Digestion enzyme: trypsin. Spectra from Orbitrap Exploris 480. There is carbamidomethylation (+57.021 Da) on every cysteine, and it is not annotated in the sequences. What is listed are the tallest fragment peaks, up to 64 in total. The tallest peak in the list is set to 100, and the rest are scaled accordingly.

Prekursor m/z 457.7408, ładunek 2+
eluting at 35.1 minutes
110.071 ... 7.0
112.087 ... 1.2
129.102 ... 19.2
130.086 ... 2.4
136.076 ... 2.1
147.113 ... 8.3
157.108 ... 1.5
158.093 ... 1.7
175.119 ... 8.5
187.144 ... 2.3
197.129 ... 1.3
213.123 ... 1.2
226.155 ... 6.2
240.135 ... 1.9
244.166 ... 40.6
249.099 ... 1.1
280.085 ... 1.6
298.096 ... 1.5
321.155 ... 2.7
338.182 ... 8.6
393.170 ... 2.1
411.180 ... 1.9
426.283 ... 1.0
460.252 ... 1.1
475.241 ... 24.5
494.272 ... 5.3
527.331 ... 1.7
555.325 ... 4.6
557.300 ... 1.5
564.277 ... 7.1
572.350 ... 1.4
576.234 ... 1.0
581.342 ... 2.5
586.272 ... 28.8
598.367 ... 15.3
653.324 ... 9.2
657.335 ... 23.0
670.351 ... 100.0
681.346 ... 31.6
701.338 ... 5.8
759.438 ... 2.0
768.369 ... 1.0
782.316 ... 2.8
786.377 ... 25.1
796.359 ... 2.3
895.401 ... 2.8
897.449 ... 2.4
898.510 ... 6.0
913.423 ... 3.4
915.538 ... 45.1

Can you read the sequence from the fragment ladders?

Converting the precursor at m/z 457.7408 (2+) to neutral mass gives 913.467 Da.

y series | from C-terminus | start H2O + H+ (19.018):
y1 175.119: +156.101 = R
y2 338.182: +163.063 = Y
y(n) 494.272: +156.090 = tentatively R, or G + V, order unknown
y(n) 657.335: +163.063 = Y
y(n) 786.377: +129.042 = E
Step from the last y ion to MH+: 128.10 = K

What the steps support is KEY(156.090 Da)YR; they leave the rest open.

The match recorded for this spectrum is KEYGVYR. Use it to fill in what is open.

- GV: calculated 156.090, observed 156.090
Whole peptide: calculated 913.466 Da, measured 913.467.

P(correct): 99%
Fragment assignments: 112.087 -> imm. R-NH3, 136.076 -> imm. Y, 157.108 -> y1-H2O, 158.093 -> y1-NH3, 175.119 -> y1, 240.135 -> b2-H2O, 321.155 -> y2-NH3, 338.182 -> y2, 494.272 -> y4, 657.335 -> y5, 768.369 -> y6-H2O, 786.377 -> y6